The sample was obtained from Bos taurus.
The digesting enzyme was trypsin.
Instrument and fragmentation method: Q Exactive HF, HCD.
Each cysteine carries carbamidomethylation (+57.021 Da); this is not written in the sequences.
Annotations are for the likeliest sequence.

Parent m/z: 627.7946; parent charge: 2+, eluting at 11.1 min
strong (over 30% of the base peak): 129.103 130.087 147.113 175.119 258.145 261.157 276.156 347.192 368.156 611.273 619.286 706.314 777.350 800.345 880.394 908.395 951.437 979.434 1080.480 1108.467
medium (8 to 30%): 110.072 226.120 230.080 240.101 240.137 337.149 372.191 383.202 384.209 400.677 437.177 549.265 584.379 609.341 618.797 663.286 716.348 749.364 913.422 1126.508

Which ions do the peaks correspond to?
147.113  y1
276.156  y2
347.192  y3
549.265  y5
706.314  b5
777.350  b6
908.395  b7
979.434  b8
1108.467  b9
129.103  y1-H2O
130.087  y1-NH3
258.145  y2-H2O
951.437  y8-H2O
1080.480  y9-H2O
880.394  a7
618.797  prec-H2O^2+
619.286  prec-NH3^2+

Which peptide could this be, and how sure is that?
REQYEAMAEK
How sure: 0.99

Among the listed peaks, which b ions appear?
b5, b6, b7, b8 and b9.

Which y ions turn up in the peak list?
y1, y2, y3 and y5.